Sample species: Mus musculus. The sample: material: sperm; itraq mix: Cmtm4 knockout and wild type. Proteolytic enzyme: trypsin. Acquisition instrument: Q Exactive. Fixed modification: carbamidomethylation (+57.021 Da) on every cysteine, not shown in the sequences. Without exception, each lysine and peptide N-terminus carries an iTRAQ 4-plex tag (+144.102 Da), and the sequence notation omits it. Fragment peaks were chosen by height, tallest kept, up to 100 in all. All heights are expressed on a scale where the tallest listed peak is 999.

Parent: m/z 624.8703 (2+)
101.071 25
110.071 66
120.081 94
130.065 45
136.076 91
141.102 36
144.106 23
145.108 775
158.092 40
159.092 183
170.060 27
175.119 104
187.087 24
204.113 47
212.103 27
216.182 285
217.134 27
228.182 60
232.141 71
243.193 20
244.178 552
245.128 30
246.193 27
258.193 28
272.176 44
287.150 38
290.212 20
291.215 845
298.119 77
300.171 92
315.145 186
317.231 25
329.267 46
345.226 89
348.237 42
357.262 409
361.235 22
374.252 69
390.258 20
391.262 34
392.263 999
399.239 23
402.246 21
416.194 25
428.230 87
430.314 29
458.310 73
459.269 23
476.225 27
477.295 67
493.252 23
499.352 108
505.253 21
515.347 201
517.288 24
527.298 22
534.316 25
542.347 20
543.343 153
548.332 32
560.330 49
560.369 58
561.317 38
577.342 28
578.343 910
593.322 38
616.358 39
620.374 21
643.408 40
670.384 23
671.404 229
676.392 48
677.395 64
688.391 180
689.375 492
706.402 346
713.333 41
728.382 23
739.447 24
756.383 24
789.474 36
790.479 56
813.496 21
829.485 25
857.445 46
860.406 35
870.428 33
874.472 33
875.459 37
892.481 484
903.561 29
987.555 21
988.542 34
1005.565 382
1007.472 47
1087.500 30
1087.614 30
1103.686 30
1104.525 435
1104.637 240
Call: VLWQWTK (confidence 0.99)
Modifications: only the fixed ones
Chemical formula: C56[13C]6H93N13[15N]2O12
Calculated mass: 1247.7270 Da
Error: -0.8 ppm
Intensity explained: 72%
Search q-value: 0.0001
Source protein: Dynein axonemal heavy chain 8 (Dnah8, Q91XQ0)
Precursor neutral mass: 1247.726 Da
Interpreted peaks: y_1 +K at 291.22; y_2 +T at 392.26; y_3 +W at 578.34; y_4 +Q at 706.40; y_5 +W at 892.48; y_6 +L at 1005.57; b_1 +V at 244.18; b_2 +L at 357.26; b_3 +W at 543.34; b_4 +Q at 671.40; y_2-H2O at 374.25; y_3-H2O at 560.33; y_3-NH3 at 561.32; y_4-H2O at 688.39; y_4-NH3 at 689.38; y_5-H2O at 874.47; y_5-NH3 at 875.46; y_6-H2O at 987.56; y_6-NH3 at 988.54; a_1 at 216.18; a_2 at 329.27; a_3 at 515.35; a_4 at 643.41; p-NH3++ at 616.36; LW-CO internal at 272.18; WQ-CO internal at 287.15; LW internal at 300.17; WQ internal at 315.15; QWT internal at 416.19; LWQ internal at 428.23; immonium Q at 101.07; immonium W at 159.09; intact tag at 145.11